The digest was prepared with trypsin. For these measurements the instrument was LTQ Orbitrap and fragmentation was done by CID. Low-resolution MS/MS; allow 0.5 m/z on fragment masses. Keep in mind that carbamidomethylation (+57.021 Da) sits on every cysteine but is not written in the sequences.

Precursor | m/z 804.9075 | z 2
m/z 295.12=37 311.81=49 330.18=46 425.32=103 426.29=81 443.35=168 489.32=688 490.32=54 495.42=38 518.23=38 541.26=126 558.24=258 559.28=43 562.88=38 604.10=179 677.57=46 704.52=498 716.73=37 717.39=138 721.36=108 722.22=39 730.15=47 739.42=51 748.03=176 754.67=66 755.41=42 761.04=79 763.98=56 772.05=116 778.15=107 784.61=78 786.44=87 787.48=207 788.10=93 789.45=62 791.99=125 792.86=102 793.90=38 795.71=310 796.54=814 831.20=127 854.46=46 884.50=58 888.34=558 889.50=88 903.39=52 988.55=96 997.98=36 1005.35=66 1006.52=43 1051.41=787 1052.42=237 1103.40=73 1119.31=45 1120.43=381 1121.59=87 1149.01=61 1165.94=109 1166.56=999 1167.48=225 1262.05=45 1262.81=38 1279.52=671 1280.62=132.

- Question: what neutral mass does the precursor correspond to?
  1607.800 Da. Working: subtract the proton mass 1.00728 from the m/z, then multiply by 2.

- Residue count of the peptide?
  It contains 14 residues.

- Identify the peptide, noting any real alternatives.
  NSKIDYGNLDSLNR
Match probability: 99%
Competing matches: n/a

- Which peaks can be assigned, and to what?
  330.18 b3, 425.32 b4-H2O, 443.35 b4, 489.32 y4, 490.32 y4 isotope, 541.26 b5-NH3, 558.24 b5, 559.28 b5 isotope, 604.10 y5, 704.52 y12++, 717.39 y6, 721.36 b6, 722.22 b6 isotope, 748.03 y13++, 778.15 b7, 795.71 precursor-H2O++, 831.20 y7, 888.34 y8, 889.50 y8 isotope, 1005.35 b9, 1006.52 b9 isotope, 1051.41 y9, 1052.42 y9 isotope, 1103.40 b10-NH3, 1120.43 b10, 1121.59 b10 isotope, 1166.56 y10, 1167.48 y10 isotope, 1279.52 y11, 1280.62 y11 isotope